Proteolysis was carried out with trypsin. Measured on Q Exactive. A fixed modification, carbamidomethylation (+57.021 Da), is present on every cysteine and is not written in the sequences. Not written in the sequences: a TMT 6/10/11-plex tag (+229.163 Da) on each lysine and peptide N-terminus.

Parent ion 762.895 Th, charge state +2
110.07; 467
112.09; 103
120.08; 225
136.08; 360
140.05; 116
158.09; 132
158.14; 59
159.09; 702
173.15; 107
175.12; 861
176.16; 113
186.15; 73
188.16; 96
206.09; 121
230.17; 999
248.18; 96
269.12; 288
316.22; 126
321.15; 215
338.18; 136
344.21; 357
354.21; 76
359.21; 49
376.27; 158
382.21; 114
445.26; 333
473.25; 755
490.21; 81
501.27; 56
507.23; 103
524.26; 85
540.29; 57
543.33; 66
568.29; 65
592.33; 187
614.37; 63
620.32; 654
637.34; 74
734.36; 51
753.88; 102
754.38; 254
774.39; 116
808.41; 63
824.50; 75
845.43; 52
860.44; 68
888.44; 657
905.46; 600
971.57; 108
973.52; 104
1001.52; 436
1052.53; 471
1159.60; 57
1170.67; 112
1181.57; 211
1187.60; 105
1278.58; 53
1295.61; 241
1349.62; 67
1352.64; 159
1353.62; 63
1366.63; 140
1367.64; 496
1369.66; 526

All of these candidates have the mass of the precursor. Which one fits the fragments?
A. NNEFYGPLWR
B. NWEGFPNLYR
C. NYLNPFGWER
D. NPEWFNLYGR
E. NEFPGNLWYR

The answer is E, NEFPGNLWYR.

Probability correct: 99%
Fragment ions: 230.17 is tag ion; 175.12 is y1; 473.25 is b2; 159.09 is imm. W; 888.44 is b6; 620.32 is b3; 905.46 is y7; 1052.53 is y8; 1001.52 is b7; 136.08 is imm. Y; 344.21 is b1; 445.26 is a2; 269.12 is int(PGN); 754.38 is parent-NH3 2+; 120.08 is imm. F; 321.15 is y2-NH3; 1181.57 is y9; 592.33 is a3; 338.18 is y2; 158.09 is y1-NH3; 316.22 is a1; 774.39 is b5; 382.21 is int(PGNL); 1187.60 is b8; 973.52 is a7; 112.09 is imm. R-NH3; 507.23 is y3-NH3; 753.88 is parent-H2O 2+; 524.26 is y3; 637.34 is y4; 860.44 is a6; 568.29 is int(PGNLW); 808.41 is y6; 1159.60 is a8; 734.36 is y5-NH3